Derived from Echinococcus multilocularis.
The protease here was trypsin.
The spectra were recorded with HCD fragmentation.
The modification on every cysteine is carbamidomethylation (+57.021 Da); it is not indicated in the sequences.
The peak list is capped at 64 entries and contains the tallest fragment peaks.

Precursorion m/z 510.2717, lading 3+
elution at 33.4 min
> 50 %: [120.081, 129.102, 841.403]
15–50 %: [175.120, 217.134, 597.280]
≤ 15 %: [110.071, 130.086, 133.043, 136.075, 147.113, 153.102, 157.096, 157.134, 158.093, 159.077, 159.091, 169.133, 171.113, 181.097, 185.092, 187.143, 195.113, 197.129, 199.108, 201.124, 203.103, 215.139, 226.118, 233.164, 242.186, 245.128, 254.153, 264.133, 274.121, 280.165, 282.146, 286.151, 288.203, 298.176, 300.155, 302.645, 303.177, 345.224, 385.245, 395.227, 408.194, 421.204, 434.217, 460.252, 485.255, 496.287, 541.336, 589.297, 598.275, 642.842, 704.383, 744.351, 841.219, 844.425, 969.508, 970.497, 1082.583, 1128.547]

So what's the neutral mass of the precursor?
1527.793 Da; that is (m/z − 1.00728) times 3.

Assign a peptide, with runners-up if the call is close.
- FPTTLKPFYMQR, probability 0.99

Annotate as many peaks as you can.
120.081 F immonium | 136.075 Y immonium | 158.093 y_1-NH3 | 171.113 int PT-CO | 175.120 y_1 | 181.097 int PT-H2O | 185.092 int TT-H2O | 187.143 int TL-CO | 197.129 int TL-H2O | 199.108 int PT | 203.103 int TT | 215.139 int TL | 217.134 a_2 | 242.186 int LK | 245.128 b_2 | 282.146 int PTT-H2O | 286.151 y_2-NH3 | 300.155 int PTT | 303.177 y_2 | 408.194 int PFY | 421.204 y_6(2+) | 434.217 y_3 | 485.255 y_7(2+) | 541.336 int PTTLK | 597.280 y_4 | 642.842 y_10(2+) | 744.351 y_5 | 841.403 y_6 | 969.508 y_7 | 1082.583 y_8

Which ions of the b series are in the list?
b2.

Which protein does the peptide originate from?
Asparagine--tRNA ligase, cytoplasmic (EmuJ_000348300, A0A068Y2U0), residues 451 to 462 (shared; other genes: 2).

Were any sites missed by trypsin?
Missed cleavages: none.

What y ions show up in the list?
y1, y2, y3, y4, y5, y6, y7, y8 and y10.